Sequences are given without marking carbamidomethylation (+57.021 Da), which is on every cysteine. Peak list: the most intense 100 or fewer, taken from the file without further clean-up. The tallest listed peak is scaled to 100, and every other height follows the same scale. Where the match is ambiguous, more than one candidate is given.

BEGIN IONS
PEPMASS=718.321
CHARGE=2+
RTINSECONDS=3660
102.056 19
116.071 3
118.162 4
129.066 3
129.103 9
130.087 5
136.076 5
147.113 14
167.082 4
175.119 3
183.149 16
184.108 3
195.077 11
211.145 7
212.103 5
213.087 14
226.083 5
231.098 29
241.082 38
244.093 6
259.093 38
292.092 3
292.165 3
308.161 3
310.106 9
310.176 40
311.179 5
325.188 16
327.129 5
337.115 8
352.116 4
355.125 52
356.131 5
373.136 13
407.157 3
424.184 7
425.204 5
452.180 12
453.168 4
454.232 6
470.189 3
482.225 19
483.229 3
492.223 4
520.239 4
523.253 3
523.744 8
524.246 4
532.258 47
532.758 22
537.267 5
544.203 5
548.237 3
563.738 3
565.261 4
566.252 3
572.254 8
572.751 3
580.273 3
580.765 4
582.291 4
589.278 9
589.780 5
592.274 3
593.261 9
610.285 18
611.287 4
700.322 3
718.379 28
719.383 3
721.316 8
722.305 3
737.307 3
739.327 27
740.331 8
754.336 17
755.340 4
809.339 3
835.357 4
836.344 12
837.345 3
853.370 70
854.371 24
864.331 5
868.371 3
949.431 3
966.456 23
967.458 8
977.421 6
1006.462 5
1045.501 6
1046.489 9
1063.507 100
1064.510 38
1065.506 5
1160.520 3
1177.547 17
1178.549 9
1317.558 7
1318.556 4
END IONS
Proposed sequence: EENPLNEQGDYK
Estimated probability: 99%
Not ruled out: nothing close
PTMs: none
Theoretical neutral mass: 1434.6263 Da
Cleavages seen: 10 of 11
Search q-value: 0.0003
Residues the ladder does not order: none
Fragment matches:
102.056  a1
129.103  y1-H2O
130.087  y1-NH3
136.076  imm Y
147.113  y1
183.149  internal PL-CO
184.108  internal NP-CO
211.145  internal PL
212.103  internal NP
226.083  internal EN-H2O
231.098  a2
241.082  b2-H2O
244.093  internal EN
259.093  b2
292.165  y2-H2O
310.176  y2
311.179  y2 M+1
325.188  internal NPL
355.125  b3-H2O
356.131  b3-H2O M+1
373.136  b3
425.204  y3
452.180  b4-H2O
454.232  internal ENPL
470.189  b4
482.225  y4
483.229  y4 M+1
523.253  y9-H2O^2
523.744  y9-NH3^2
524.246  y9-NH3^2 M+1
532.258  y9^2
532.758  y9^2 M+1
565.261  b5-H2O
566.252  b5-NH3
580.273  y10-H2O^2
580.765  y10-NH3^2
582.291  internal PLNEQ
589.278  y10^2
589.780  y10^2 M+1
592.274  y5-H2O
593.261  y5-NH3
610.285  y5
611.287  y5 M+1
721.316  y6-H2O
722.305  y6-NH3
739.327  y6
740.331  y6 M+1
809.339  b7-NH3
835.357  y7-H2O
836.344  y7-NH3
837.345  y7-NH3 M+1
853.370  y7
854.371  y7 M+1
949.431  y8-NH3
966.456  y8
967.458  y8 M+1
1045.501  y9-H2O
1046.489  y9-NH3
1063.507  y9
1064.510  y9 M+1
1065.506  y9 M+2
1160.520  y10-NH3
1177.547  y10
1178.549  y10 M+1

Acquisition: Conditions of this sample: organism: Gallus gallus; fraction: high-pH fraction 7. Proteins were proteolysed with trypsin. Spectra from Q Exactive, fragmentation method HCD.